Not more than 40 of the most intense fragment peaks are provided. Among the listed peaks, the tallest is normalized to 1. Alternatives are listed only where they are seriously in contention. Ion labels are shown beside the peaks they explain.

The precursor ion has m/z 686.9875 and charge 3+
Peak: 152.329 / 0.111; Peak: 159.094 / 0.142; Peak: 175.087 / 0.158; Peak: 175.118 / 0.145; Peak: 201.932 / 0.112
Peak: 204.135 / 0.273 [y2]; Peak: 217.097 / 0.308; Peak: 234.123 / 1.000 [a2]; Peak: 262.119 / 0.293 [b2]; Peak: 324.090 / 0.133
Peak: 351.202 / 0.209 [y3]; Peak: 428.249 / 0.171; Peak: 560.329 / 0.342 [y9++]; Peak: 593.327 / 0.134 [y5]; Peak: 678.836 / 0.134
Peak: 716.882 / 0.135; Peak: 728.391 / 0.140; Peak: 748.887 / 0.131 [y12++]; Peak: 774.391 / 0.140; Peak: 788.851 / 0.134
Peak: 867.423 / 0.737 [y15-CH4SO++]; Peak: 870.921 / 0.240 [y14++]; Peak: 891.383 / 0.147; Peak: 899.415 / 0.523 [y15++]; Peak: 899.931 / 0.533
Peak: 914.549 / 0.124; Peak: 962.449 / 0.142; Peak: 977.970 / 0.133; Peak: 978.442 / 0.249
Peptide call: NFGEDM[Oxidation]DDERLKELFGK
How sure: fairly confident
Mods: oxidation on M6 | Chemical formula: C88H135N23O32S | Theoretical neutral mass: 2057.9364 Da | Error: +2.1 ppm | Explained intensity: 54% | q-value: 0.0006 | Protein: Polyadenylate-binding protein 1 (Pabpc1, P29341) | Measured neutral mass: 2057.941 Da

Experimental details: Material from Mus musculus was analysed. Enzyme: trypsin. Acquisition: HCD on Orbitrap Exploris 480.